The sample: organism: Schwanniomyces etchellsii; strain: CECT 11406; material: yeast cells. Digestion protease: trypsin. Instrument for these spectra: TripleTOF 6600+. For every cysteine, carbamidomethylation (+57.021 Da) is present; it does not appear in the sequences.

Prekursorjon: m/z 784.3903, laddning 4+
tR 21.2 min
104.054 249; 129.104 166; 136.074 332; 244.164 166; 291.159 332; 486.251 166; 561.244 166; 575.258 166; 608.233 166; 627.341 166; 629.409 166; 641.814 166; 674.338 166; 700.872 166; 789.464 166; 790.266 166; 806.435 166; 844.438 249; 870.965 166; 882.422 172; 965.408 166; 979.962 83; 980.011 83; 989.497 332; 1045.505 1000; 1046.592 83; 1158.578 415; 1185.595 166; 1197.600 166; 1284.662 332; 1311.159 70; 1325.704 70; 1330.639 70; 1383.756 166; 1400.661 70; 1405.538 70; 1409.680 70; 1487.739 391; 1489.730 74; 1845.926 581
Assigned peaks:
104.05,M immonium
129.10,y1-H2O
136.07,Y immonium
627.34,y13-H2O++
629.41,y6
700.87,y14++
844.44,y17++
870.97,y18-H2O++
882.42,b8
1045.51,b9
1158.58,b10
1487.74,y15
1845.93,y19
Shortlist:
1) KLDQPNEGYIMSATVSEATNNNGAPLKGSK, highly likely, 90%
PTMs: none; Molecular formula: C132H216N38O48S; Explained intensity: 51%; Cleavages seen: 8 of 29; Observed mass: 3133.532 Da